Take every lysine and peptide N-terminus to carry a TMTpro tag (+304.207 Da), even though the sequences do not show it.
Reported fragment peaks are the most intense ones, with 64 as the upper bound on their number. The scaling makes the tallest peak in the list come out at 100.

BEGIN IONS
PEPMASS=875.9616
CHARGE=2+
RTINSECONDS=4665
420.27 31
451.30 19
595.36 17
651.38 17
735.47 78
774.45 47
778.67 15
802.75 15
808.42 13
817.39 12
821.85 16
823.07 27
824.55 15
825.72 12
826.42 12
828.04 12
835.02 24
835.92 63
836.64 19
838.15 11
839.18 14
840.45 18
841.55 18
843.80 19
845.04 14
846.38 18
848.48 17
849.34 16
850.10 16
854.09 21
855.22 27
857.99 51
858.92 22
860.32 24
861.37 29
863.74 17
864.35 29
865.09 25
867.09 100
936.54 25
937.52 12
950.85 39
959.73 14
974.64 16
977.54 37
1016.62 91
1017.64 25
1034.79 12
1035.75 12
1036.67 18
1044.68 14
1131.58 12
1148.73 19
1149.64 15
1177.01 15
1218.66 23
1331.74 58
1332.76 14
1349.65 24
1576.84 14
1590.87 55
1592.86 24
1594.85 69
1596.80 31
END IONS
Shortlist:
1. DLSDLEGSVENLR (confidence 99%)
Modifications: only the fixed ones
Molecular formula: C67[13C]7H124N18[15N]2O28
Theoretical neutral mass: 1749.9069 Da
Mass error: +1.0 ppm
Backbone bonds with an ion: 8 of 12
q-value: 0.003
Precursor neutral mass: 1749.909 Da
Labelled peaks:
b1	420.27
b4	735.47
y7	774.45
b5	848.48
precursor-H2O 2+	867.09
b6	977.54
y9	1016.62
y9 M+1	1017.64
y10	1131.58
y11	1218.66
y12	1331.74
y12 M+1	1332.76
b10	1349.65
b12	1576.84

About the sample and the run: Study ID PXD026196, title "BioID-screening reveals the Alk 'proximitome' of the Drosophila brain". Species: Drosophila melanogaster. Sample details: material: larval brain; extract: streptavidin pull-down of biotinylated proteins. The enzyme used for digestion was trypsin. Data were collected with CID fragmentation on Orbitrap Fusion Lumos. Fragment tolerance: 0.5 m/z.